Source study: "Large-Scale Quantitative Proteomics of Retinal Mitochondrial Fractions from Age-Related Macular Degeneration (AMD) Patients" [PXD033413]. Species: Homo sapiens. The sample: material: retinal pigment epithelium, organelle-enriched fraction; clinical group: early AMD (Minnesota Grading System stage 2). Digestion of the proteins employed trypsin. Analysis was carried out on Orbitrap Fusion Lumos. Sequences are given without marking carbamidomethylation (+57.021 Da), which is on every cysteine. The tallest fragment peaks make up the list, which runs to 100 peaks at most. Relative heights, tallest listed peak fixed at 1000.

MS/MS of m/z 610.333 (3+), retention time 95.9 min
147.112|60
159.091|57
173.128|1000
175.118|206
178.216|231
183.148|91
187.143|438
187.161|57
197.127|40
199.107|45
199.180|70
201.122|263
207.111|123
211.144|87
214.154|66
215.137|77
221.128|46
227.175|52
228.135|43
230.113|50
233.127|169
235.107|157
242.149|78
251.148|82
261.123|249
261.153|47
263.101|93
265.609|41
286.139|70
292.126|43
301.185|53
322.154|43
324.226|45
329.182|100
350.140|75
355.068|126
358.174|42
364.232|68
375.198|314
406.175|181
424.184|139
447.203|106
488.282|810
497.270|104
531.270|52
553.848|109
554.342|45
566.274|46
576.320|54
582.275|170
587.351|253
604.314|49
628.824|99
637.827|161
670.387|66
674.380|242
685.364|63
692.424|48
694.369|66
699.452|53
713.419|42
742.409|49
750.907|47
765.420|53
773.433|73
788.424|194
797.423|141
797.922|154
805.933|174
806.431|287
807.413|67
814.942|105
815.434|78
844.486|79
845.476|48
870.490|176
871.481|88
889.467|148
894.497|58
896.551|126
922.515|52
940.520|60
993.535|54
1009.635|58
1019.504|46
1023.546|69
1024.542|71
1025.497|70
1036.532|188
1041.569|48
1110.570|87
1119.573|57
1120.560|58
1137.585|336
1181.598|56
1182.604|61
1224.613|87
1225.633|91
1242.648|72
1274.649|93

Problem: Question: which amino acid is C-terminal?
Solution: Residue: arginine (R).

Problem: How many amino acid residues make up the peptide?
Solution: 16 residues.

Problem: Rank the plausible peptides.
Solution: SLQILHTFTNSVIAER
Confidence in the match: 99%
Could also be: n/a

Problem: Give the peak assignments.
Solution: 175.118 y1 | 375.198 y3 | 488.282 y4 | 587.351 y5 | 674.380 y6 | 788.424 y7 | 889.467 y8 | 1036.532 y9 | 1137.585 y10 | 1274.649 y11 | 637.827 y11^2 | 694.369 y12^2 | 750.907 y13^2 | 814.942 y14^2 | 871.481 y15^2 | 201.122 b2 | 329.182 b3 | 940.520 b8 | 1041.569 b9 | 1242.648 b11 | 358.174 y3-NH3 | 1019.504 y9-NH3 | 1119.573 y10-H2O | 1120.560 y10-NH3 | 628.824 y11-H2O^2 | 685.364 y12-H2O^2 | 805.933 y14-H2O^2 | 806.431 y14-NH3^2 | 922.515 b8-H2O | 1023.546 b9-H2O | 1024.542 b9-NH3 | 1225.633 b11-NH3 | 173.128 a2 | 301.185 a3 | 199.180 internal IL-CO | 214.154 internal LQ-CO | 227.175 internal IL | 242.149 internal LQ | 251.148 internal LH | 364.232 internal ILH

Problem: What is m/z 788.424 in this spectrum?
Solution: The identity of the m/z 788.424 peak is y7: the last 7 residues (NSVIAER), charge 1+.

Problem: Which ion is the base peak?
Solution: Ion: a2. m/z: 173.128. Corresponds to the first 2 residues (SL), charge 1+, minus CO.

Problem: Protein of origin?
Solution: Cytochrome P450 4V2 (CYP4V2, Q6ZWL3), residues 257 to 272.